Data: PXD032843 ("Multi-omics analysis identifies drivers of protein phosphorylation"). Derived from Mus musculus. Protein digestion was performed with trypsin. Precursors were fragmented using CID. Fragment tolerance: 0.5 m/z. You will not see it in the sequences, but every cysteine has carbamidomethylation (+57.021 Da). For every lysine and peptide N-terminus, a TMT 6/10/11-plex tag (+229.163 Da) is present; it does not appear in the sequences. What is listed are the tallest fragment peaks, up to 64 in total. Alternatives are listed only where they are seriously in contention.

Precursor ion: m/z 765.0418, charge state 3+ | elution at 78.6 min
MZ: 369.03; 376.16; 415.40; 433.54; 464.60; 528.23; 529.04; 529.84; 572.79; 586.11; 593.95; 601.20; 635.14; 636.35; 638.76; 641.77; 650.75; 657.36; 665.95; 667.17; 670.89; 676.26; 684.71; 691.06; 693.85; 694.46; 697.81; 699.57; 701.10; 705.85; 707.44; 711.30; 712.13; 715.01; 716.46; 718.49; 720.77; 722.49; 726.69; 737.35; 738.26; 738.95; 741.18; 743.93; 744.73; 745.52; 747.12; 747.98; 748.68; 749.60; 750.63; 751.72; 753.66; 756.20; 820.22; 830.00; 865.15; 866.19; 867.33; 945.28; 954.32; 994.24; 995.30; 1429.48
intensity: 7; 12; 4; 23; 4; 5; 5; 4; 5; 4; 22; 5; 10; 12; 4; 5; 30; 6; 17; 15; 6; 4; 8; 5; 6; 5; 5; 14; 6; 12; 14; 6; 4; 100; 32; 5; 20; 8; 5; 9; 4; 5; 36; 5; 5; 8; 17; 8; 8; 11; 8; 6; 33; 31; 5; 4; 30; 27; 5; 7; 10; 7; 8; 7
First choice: RS[Phospho]FEVEEIEPPNSTPPR
Confidence: 0.99
Elemental formula: C94[13C]4H155N25[15N]O35P | Theoretical neutral mass: 2292.0990 Da | Mass error: +2.0 ppm | Bonds covered: 3 of 16 | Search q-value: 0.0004 | From protein: Septin-9 (Septin9, Q80UG5) | Location: 29-45 | Order taken from the database: R1-E7, P10-R17
Assigned peaks: y8 2+ = 433.54 | b7 2+ = 593.95 | b8 2+ = 650.75 | b9 2+ = 715.01 | b8-H3PO4 2+ = 601.20 | b9-H3PO4 2+ = 665.95 | b9-H2O 2+ = 705.85 | b12-H3PO4 2+ = 820.22 | y16 2+ or b14-H2O 2+ = 954.32